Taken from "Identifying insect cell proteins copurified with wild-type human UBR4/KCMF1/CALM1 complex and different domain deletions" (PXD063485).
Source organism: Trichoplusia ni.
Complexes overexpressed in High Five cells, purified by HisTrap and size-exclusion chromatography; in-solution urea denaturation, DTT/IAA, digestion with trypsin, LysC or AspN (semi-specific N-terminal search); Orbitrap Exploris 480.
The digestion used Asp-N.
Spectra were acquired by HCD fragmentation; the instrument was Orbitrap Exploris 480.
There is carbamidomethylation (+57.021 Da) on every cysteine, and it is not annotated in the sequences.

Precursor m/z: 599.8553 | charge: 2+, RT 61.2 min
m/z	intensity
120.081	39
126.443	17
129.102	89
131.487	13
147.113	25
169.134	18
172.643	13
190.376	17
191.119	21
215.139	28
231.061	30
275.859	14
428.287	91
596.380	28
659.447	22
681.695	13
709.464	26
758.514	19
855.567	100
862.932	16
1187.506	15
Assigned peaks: y1 (147.113); y6 (659.447); y7 (758.514); y8 (855.567); y8 2+ (428.287); b2 (231.061); y1-H2O (129.102); int PVSKIA (596.380)
Proposed sequence: DDIPVSKIAIK
Match confidence: near certain, 99%
Mass error: -0.7 ppm
Share of listed intensity explained: 62%
Source protein: Chromodomain-helicase-DNA-binding protein 7 (LOC113501251, A0A7E5WBN9)
Protein positions: 1139-1149
Neutral mass: 1197.696 Da
Residues whose order the peaks leave open: S6-I10